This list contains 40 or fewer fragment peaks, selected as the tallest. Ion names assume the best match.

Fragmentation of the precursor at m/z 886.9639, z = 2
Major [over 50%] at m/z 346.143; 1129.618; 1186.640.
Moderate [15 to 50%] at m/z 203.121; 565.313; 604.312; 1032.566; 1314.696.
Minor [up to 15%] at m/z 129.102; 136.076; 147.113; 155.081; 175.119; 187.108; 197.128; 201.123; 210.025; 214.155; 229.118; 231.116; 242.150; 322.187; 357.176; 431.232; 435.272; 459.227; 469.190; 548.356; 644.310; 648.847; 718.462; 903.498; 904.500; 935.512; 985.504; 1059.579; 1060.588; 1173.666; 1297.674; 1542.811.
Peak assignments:
- 175.119: y1
- 322.187: y2
- 435.272: y3
- 548.356: y4
- 718.462: y6
- 935.512: y8
- 1032.566: y9
- 1129.618: y10
- 565.313: y10²⁺
- 1186.640: y11
- 1314.696: y12
- 1542.811: y14
- 231.116: b2
- 346.143: b3
- 459.227: b4
- 644.310: b6
- 1297.674: y12-NH3
- 203.121: a2
- 431.232: a4
- 155.081: internal-GP
- 201.123: internal-DI-CO
- 214.155: internal-IQ-CO
- 229.118: internal-DI
- 242.150: internal-IQ
- 357.176: internal-DIQ
- 469.190: internal-PPGC[Carbamidomethyl]G
Call: MVDIQGPPGC[Carbamidomethyl]GLLLFR, probability 0.99
Mass error: +1.1 ppm | Matched intensity: 84% | Protein: TATA box-binding protein-associated factor RNA polymerase I subunit C (Taf1c, Q6PDZ2) | Protein positions: 385-400 | Measured neutral mass: 1771.913 Da | Residues the ladder does not order: M1-V2, G9-C10, G11-L12

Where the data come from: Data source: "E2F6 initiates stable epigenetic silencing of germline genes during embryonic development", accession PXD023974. The sample is from Mus musculus. Sample details: strain: E14TG2a embryonic stem cells; material: nuclear extract; genotype: 3xHA-E2F6 expressing; treatment: anti-HA immunoprecipitation. The experiment used Q Exactive Plus as its mass spectrometer.